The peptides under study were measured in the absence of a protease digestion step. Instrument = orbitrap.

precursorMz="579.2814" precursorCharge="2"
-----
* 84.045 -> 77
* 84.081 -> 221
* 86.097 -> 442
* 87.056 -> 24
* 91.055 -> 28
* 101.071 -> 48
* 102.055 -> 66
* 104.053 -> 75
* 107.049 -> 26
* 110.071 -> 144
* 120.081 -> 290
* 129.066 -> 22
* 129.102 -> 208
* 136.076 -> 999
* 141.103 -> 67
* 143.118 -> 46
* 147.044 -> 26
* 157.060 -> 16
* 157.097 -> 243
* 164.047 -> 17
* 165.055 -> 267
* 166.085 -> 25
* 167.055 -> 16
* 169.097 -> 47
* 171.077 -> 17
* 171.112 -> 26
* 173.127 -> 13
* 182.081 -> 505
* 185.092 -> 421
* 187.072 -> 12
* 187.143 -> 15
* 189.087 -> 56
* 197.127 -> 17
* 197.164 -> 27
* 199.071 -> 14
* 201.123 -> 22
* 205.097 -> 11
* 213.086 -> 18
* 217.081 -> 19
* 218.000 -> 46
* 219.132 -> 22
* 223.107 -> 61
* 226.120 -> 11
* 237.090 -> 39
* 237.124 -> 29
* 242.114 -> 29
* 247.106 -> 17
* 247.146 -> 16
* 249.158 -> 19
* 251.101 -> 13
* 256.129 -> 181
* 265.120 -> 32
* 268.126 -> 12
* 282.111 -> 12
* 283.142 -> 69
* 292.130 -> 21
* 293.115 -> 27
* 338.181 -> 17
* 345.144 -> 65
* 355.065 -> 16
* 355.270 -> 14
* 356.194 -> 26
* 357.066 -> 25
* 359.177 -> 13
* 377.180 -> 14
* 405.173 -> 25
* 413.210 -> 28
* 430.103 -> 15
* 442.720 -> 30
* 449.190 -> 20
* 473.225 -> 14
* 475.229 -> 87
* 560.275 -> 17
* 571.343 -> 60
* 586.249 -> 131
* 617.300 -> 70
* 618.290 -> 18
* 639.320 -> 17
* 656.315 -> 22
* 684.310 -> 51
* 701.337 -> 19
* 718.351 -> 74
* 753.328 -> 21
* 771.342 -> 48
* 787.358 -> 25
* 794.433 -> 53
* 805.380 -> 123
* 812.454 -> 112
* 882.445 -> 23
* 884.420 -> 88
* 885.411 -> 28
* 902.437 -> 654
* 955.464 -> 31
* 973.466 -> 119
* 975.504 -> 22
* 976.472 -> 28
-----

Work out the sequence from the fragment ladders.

A precursor at m/z 579.2814 with charge 2+ means a neutral mass of 1156.548 Da.

y series, reading in from the C-terminus, initial value water plus a proton (19.018):
y2 219.132: +200.114 = maybe L/I + S, or T + V; order not shown
y3 356.194: +137.062 = H
y4 413.210: +57.016 = G
y5 560.275: +147.065 = F
y6 617.300: +57.025 = G
y7 718.351: +101.051 = T
y8 805.380: +87.029 = S
y9 902.437: +97.057 = P
y10 973.466: +71.029 = A
Between the last y ion and the whole peptide (MH+): 184.09 = maybe P + S; order not shown

b series from the N-terminal end, starting value H+ (1.007):
b2 185.092: +184.085 = maybe P + S; order not shown
b3 256.129: +71.037 = A

Together the steps give [184.085]APSTGFGH[200.114], with each open stretch written as its mass.

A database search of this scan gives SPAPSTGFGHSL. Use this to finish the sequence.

184.085 = SP (calculated 184.085)
200.114 = SL (calculated 200.116)
Its calculated mass is 1156.551 Da, and the precursor gives 1156.548.

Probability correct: 0.99
Fragment assignments: 902.437 y9 | 86.097 Imm-L/I | 185.092 b2 | 120.081 Imm-F | 157.097 a2 | 256.129 b3 | 110.071 Imm-H | 805.380 y8 | 973.466 y10 | 884.420 y9-H2O | 718.351 y7 | 617.300 y6 | 141.103 internal PA-CO | 189.087 internal ST | 169.097 internal PA | 955.464 y10-H2O | 442.720 y9-H2O++ | 413.210 y4 | 356.194 y3 | 787.358 y8-H2O | 219.132 y2 | 201.123 y2-H2O | 560.275 y5 | 171.077 internal ST-H2O | 338.181 y3-H2O | 205.097 internal GF